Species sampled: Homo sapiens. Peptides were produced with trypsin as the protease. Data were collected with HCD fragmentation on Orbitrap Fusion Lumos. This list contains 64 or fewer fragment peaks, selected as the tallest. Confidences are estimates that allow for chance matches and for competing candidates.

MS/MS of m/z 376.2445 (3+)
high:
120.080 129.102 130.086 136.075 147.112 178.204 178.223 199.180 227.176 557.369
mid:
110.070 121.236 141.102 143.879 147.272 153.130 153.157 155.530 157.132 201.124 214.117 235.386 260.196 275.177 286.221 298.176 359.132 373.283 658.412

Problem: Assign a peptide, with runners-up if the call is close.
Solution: ILK[+114.0429]TPSILK 99%

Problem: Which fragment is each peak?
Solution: 147.112 (y(1)) | 260.196 (y(2)) | 373.283 (y(3)) | 557.369 (y(5)) | 658.412 (y(6)) | 227.176 (b(2)) | 129.102 (y(1)-H2O) | 130.086 (y(1)-NH3) | 199.180 (a(2)) | 298.176 (PSI internal)

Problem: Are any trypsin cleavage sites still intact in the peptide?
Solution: None present.